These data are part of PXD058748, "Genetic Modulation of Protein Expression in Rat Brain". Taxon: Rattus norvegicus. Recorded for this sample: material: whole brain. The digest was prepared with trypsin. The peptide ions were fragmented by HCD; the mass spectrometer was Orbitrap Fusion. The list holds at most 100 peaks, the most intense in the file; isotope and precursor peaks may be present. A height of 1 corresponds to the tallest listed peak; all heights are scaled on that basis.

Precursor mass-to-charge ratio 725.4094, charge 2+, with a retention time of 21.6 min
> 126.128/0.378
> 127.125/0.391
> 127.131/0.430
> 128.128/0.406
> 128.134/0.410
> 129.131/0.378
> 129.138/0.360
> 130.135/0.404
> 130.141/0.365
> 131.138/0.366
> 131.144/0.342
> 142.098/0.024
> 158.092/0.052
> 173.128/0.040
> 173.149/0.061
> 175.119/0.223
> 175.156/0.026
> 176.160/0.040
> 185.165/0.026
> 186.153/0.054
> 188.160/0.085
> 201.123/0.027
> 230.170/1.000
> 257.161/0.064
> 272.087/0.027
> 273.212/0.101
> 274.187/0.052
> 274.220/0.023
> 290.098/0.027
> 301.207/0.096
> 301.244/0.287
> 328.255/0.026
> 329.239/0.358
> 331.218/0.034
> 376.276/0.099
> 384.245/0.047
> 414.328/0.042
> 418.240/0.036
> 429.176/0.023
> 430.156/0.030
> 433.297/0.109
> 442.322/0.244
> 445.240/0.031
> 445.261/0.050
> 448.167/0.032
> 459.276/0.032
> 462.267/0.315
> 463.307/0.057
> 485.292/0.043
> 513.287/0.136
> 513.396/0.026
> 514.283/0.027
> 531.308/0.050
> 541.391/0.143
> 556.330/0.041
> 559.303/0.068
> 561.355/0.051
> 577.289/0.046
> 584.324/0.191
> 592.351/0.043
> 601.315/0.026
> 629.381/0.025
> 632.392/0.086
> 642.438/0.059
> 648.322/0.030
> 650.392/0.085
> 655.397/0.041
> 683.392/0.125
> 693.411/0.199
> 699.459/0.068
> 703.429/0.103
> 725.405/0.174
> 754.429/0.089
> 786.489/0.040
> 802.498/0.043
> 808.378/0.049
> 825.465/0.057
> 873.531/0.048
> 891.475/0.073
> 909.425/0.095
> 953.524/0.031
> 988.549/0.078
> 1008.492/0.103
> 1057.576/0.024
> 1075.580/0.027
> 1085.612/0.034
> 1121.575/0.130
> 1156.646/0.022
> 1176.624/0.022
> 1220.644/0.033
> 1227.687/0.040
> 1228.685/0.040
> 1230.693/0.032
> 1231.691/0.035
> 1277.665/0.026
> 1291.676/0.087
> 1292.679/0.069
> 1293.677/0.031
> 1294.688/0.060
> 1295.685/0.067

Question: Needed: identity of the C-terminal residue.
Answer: The residue is arginine (R).

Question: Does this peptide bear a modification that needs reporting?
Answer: Yes, the peptide carries a TMT 6/10/11-plex tag on the N-terminus.

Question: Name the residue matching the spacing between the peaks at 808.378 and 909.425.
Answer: The gap is 101.047, which matches threonine (T), residue mass 101.048.

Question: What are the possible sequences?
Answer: {"(tmt)-VIVTGSSDSTVR": 0.99}

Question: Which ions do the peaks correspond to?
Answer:
mz,ion
175.119,y1 +R
274.187,y2 +V
462.267,y4 +ST
577.289,y5 +D
808.378,y8 +GSS
909.425,y9 +T
1008.492,y10 +V
1121.575,y11 +I
329.239,b1 +(tmt)-V
442.322,b2 +I
541.391,b3 +V
642.438,b4 +T
699.459,b5 +G
786.489,b6 +S
873.531,b7 +S
988.549,b8 +D
1075.580,b9 +S
1176.624,b10 +T
158.092,y1-NH3
257.161,y2-NH3
445.240,y4-NH3
1057.576,b9-H2O
301.244,a1
414.328,a2
513.396,a3
725.405,p++
272.087,internal-SSD-H2O
290.098,internal-SSD
230.170,whole tag
126.128,tag reporter
127.125,tag reporter
127.131,tag reporter
128.128,tag reporter
128.134,tag reporter
129.131,tag reporter
129.138,tag reporter
130.135,tag reporter
130.141,tag reporter
131.138,tag reporter
131.144,tag reporter

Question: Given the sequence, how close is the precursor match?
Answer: Error in ppm: +0.3 (calculated m/z 725.4092).

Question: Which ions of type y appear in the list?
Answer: y1, y2, y4, y5, y8, y9, y10 and y11.